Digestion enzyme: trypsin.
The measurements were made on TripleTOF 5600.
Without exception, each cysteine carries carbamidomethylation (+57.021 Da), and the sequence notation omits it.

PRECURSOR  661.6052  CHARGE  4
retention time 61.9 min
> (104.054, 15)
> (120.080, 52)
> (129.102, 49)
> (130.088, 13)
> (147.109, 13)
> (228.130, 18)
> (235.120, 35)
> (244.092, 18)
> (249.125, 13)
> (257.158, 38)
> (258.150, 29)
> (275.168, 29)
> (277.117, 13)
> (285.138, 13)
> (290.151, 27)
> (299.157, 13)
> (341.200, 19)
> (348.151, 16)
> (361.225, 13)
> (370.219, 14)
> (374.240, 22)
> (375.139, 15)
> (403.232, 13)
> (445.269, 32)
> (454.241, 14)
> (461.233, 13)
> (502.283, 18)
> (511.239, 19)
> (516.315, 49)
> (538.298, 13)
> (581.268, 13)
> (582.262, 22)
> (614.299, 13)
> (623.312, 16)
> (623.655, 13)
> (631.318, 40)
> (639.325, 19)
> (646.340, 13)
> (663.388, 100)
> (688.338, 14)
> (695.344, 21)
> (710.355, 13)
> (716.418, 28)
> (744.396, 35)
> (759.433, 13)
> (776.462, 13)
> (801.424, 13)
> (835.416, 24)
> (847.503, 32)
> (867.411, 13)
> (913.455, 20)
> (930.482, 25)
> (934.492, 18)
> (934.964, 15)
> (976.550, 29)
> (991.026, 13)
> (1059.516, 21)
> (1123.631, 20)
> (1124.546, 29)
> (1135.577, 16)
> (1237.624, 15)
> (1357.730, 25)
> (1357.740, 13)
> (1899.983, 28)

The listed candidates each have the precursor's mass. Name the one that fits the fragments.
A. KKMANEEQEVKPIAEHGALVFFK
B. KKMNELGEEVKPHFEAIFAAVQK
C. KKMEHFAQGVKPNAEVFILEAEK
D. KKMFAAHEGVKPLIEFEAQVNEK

KKMNELGEEVKPHFEAIFAAVQK, listed as B. In terms of matched b and y ions, the counts are 1 for A, 21 for B, 2 for C and 1 for D.

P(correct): 99%
Labelled peaks: y6 at 663.388; imm F at 120.080; y5 at 516.315; b2++ at 129.102; b5 at 631.318; int PH at 235.120; b6 at 744.396; y8 at 847.503; y4 at 445.269; y9 at 976.550; y2 at 275.168; y2-NH3 at 258.150; y17 at 1899.983; int FAA at 290.151; y12 at 1357.730; b8 at 930.482; y3 at 374.240; b9 at 1059.516; y10 at 1123.631; b8-NH3 at 913.455; b4 at 502.283; int NE at 244.092; b16+++ at 623.312; b20++ at 1135.577; imm M at 104.054; y7 at 776.462; b7 at 801.424; int FE-CO at 249.125; int FE at 277.117; y1-NH3 at 130.088; int AIFA at 403.232; b17++ at 991.026; b5-NH3 at 614.299; y7-NH3 at 759.433